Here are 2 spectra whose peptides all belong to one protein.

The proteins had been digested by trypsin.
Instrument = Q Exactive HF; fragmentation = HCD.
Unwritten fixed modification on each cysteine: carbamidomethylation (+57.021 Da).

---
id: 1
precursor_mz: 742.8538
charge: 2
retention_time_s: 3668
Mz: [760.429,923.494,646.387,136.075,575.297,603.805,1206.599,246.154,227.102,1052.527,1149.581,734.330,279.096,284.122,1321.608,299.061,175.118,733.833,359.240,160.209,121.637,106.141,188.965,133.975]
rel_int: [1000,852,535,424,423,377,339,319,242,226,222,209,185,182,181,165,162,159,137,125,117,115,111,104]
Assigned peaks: 136.075 (imm Y), 175.118 (y1), 227.102 (PE internal), 246.154 (y2), 279.096 (b2), 284.122 (GPE internal), 359.240 (y3), 575.297 (y10^2), 603.805 (y11^2), 646.387 (y6), 734.330 (p-NH3^2), 760.429 (y7), 923.494 (y8), 1052.527 (y9), 1149.581 (y10), 1206.599 (y11)
Sequence: YDGPEYNSSLIAR
Confidence: 0.99
Other possibilities: none

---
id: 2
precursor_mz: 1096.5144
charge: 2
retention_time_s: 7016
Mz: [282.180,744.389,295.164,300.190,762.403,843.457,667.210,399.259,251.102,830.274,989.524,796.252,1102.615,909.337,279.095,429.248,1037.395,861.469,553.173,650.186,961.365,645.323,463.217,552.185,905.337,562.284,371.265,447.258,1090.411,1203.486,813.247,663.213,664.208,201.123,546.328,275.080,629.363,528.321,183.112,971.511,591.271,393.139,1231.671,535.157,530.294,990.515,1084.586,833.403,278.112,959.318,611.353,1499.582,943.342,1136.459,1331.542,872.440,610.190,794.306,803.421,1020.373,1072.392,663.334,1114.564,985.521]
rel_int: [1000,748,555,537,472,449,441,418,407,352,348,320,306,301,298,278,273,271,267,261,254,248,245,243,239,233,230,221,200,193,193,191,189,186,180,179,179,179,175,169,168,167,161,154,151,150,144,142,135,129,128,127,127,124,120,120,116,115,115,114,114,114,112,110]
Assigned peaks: 183.112 (b2-H2O), 201.123 (b2), 251.102 (YD-CO internal), 275.080 (CN internal), 278.112 (NY internal), 279.095 (YD internal), 282.180 (b3-H2O), 295.164 (y2), 300.190 (b3), 371.265 (a4), 393.139 (NYD internal), 399.259 (b4), 447.258 (TVVF internal), 463.217 (VFTD internal), 528.321 (b5-H2O), 546.328 (b5), 553.173 (CNYD internal), 629.363 (b6-H2O), 744.389 (b7-H2O), 762.403 (b7), 843.457 (b8-H2O), 861.469 (b8), 961.365 (y8), 971.511 (b9-H2O), 989.524 (b9), 1072.392 (y9-H2O), 1084.586 (b10-H2O), 1090.411 (y9), 1102.615 (b10), 1203.486 (y10), 1231.671 (b11), 1331.542 (y11)
Sequence: VTVVFTDVQLEGGCNYDYI
Confidence: 0.99
Other possibilities: none

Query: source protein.
Scavenger receptor cysteine-rich domain-containing protein DMBT1 (Dmbt1, Q60997, Mus musculus).